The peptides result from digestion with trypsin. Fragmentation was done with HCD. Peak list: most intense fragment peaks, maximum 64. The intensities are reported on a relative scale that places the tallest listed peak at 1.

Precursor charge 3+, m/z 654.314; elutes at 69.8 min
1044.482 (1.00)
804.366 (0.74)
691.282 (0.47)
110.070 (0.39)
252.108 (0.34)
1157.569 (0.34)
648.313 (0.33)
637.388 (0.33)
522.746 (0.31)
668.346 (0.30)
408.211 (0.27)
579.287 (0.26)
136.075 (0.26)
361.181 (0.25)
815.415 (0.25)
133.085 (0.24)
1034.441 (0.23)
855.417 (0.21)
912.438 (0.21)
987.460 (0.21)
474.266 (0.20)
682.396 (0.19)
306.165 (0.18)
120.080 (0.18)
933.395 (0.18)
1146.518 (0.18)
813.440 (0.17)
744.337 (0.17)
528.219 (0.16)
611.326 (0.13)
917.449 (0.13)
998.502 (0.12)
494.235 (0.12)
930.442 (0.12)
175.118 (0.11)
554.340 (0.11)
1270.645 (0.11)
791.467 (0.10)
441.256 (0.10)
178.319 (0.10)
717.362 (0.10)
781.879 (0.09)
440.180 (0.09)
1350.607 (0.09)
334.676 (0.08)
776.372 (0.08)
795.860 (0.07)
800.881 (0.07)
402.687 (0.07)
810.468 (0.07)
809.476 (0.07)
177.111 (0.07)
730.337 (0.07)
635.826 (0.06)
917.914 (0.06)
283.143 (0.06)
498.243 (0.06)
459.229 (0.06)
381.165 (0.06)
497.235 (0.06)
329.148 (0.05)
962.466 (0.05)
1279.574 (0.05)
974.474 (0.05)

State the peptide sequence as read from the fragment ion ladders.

The precursor at m/z 654.314, charge 3+, has a neutral mass of 1959.920 Da.

The y ladder begins at 19.018 (water plus a proton) and is read from the C-terminus:
y1 175.118: +156.100 = R
y? 361.181: +186.063 = perhaps W, or A + D, or E + G (order unknown)
y? 474.266: +113.085 = L/I
y? 611.326: +137.060 = H
y? 668.346: +57.020 = G
y? 815.415: +147.069 = F
y? 930.442: +115.027 = D
y? 987.460: +57.018 = G
y? 1044.482: +57.022 = G
y? 1157.569: +113.087 = L/I
y? 1270.645: +113.076 = L/I
Gap between the last y ion and the whole peptide (MH+): 690.28 = an open gap

b series, reading in from the N-terminus, initial value a proton (1.007):
b2 252.108: +251.101 = perhaps H + N (order unknown)
b4 528.219: +276.111 = perhaps E + F (order unknown)
b5 691.282: +163.063 = Y
b6 804.366: +113.084 = L/I
b7 917.449: +113.083 = L/I
b8 974.474: +57.025 = G
b10 1146.518: +172.044 = perhaps D + G (order unknown)
b12 1350.607: +204.089 = perhaps F + G (order unknown)

What the steps support is <gap 251.101><gap 276.111>YLLGGDFGHL<gap 186.063>R; they leave the rest open. I and L are not distinguished.

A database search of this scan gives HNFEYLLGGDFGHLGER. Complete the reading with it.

The gap of 251.101 is HN, calculated 251.102.
The gap of 276.111 is FE, calculated 276.111.
The gap of 186.063 is GE, calculated 186.064.
Peptide mass: 1959.923 Da (calculated).

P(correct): 0.99
Fragment matches: 175.118 y1; 361.181 y3; 474.266 y4; 611.326 y5; 306.165 y5++; 668.346 y6; 334.676 y6++; 815.415 y7; 408.211 y7++; 930.442 y8; 987.460 y9; 494.235 y9++; 1044.482 y10; 522.746 y10++; 1157.569 y11; 579.287 y11++; 1270.645 y12; 635.826 y12++; 717.362 y13++; 781.879 y14++; 855.417 y15++; 912.438 y16++; 252.108 b2; 528.219 b4; 691.282 b5; 804.366 b6; 402.687 b6++; 917.449 b7; 459.229 b7++; 974.474 b8; 1146.518 b10; 1350.607 b12; 744.337 b13++; 800.881 b14++; 381.165 b3-H2O; 776.372 a6; 648.313 precursor-H2O+++; 440.180 internal-FEY; 110.070 imm H; 120.080 imm F; 136.075 imm Y